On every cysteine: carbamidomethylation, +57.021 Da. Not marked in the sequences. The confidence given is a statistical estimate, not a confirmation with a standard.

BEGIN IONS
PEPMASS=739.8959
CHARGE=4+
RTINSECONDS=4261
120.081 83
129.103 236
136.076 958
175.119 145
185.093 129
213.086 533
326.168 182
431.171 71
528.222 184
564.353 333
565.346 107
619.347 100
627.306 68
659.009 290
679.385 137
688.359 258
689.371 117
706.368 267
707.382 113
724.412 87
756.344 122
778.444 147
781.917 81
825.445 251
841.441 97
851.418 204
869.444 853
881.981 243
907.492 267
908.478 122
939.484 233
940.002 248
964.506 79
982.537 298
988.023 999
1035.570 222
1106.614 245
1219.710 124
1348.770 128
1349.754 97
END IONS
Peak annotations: {"immonium F": 120.081, "immonium Y": 136.076, "y1": 175.119, "int. PD-CO": 185.093, "int. PD": 213.086, "y4": 564.353, "b5": 619.347, "y17^3": 659.009, "y5": 679.385, "b6-H2O": 688.359, "b6": 706.368, "y12^2": 724.412, "y6": 778.444, "y13^2": 781.917, "y14^2": 825.445, "a7": 841.441, "b7-H2O": 851.418, "b7": 869.444, "y15^2": 881.981, "y7": 907.492, "y16^2": 939.484, "b8-H2O": 964.506, "b8": 982.537, "y17^2": 988.023, "y8": 1035.570, "y9": 1106.614, "y10": 1219.710, "y11": 1348.770}
Assignment: KFETLSYLPDLSDVELAKEVDYLLR, firm, 99%
Modifications: none; Elemental formula: C136H214N30O43; Explained intensity: 82%; Backbone bonds with an ion: 18 of 24; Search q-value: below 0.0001; Measured neutral mass: 2955.554 Da

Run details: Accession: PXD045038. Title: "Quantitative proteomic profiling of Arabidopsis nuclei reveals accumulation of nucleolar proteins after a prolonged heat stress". The sample was obtained from Arabidopsis thaliana. Conditions of this sample: strain: Col-0; material: seedling nuclei; time: 15-day-old seedlings; medium: MS medium with 1% sucrose; extract: nuclear protein extract. Digestion was done with trypsin. MS/MS acquired on Q Exactive Plus.